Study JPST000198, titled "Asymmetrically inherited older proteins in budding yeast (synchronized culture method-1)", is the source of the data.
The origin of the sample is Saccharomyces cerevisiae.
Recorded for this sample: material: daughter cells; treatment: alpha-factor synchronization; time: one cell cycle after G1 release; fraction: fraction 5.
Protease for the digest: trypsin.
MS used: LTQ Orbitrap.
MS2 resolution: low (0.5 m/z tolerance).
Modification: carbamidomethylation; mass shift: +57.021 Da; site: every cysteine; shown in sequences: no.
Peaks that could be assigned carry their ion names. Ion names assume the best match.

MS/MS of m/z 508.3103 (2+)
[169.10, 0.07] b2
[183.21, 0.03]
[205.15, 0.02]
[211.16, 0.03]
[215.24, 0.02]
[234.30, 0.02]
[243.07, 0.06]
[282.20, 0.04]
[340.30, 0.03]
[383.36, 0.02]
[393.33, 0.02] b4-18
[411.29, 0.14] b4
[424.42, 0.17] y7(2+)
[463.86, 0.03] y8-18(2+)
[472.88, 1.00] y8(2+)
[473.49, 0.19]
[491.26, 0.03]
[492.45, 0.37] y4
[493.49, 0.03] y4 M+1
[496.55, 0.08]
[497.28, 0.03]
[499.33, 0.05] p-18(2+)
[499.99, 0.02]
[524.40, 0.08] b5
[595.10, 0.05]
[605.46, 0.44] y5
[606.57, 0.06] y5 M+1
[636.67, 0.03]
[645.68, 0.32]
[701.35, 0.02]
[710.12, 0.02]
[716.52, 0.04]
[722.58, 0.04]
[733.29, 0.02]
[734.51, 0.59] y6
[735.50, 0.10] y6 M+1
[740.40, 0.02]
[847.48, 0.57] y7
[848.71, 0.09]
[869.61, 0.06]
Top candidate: APIEIPLEK[+6.0201]
Confidence: confident, 99%
Modifications: a heavy SILAC label on K9; Explained intensity: 74%; Bonds covered: 5 of 8; Source protein: Protein SCP160 (SCP160, P06105); Protein positions: 1057-1065; Species: Saccharomyces cerevisiae; Precursor neutral mass: 1014.606 Da; Residues the ladder does not order: P6-K9